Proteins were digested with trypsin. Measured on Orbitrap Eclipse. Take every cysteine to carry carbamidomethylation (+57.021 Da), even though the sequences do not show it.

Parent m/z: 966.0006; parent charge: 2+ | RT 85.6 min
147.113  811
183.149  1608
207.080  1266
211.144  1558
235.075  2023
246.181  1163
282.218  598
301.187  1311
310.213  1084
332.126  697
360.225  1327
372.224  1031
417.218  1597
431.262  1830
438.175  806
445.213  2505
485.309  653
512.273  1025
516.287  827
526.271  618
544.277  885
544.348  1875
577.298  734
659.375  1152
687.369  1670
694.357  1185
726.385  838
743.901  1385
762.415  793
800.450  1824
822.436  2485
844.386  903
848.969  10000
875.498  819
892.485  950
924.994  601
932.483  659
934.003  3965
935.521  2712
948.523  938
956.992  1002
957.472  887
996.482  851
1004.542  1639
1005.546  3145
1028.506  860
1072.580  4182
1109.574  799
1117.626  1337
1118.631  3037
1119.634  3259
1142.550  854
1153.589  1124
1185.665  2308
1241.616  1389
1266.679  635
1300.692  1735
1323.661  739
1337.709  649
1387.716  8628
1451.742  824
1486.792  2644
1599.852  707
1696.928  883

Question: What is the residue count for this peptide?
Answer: 17 residues.

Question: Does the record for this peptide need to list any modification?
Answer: Yes, specifically oxidation on M1.

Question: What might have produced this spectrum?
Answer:
1. M(ox)SPLVSDLHLYDIANVK	99%

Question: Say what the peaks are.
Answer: y1 147.113, y2 246.181, y3 360.225, y4 431.262, y5 544.348, y6 659.375, y7 822.436, y8 935.521, y9 1072.580, y10 1185.665, y11 1300.692, y12 1387.716, y13 1486.792, y13++ 743.901, y14++ 800.450, y15 1696.928, y15++ 848.969, y16++ 892.485, b2 235.075, b3 332.126, b4 445.213, b5 544.277, b9 996.482, b10 1109.574, b5-H2O 526.271, b9-CH4SO 932.483, b12-CH4SO 1323.661, a2 207.080, a4 417.218, a5 516.287, p-CH4SO++ 934.003, p-H2O++ 956.992, int(PL-CO) 183.149, int(PL) 211.144, int(PLV) 310.213, int(PLVSD) 512.273